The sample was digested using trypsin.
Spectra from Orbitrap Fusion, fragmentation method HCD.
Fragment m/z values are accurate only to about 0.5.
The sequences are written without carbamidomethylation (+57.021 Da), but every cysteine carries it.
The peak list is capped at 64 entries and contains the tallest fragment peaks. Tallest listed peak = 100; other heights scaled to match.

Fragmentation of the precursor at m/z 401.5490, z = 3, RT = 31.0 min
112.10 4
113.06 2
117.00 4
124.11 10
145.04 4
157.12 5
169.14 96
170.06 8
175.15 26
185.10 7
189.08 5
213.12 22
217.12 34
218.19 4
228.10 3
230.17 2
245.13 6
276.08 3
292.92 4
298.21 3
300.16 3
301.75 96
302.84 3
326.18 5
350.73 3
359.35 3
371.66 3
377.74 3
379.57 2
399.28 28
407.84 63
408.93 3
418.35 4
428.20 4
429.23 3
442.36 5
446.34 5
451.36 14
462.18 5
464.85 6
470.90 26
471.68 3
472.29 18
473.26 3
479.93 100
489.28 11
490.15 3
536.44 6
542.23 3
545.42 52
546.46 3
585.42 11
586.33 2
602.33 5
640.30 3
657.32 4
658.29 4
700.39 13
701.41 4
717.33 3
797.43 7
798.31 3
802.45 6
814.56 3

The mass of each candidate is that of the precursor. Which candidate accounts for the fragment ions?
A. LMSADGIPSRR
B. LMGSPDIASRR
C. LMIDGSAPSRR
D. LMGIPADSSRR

Option B. How many b and y ions match? 5 for A, 13 for B, 7 for C and 7 for D.

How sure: 0.99
Labelled peaks: y1 (175.15); a2 (217.12); b2 (245.13); y5++ (301.75); y6++ (359.35); y7++ (407.84); y3 (418.35); y8++ (451.36); y9-H2O++ (470.90); y4-NH3 (472.29); y4-NH3 isotope (473.26); y9++ (479.93); y4 (489.28); y4 isotope (490.15); y10++ (545.42); y5-NH3 (585.42); y5-NH3 isotope (586.33); y5 (602.33); y6-NH3 (700.39); y6-NH3 isotope (701.41); y6 (717.33); y7 (814.56)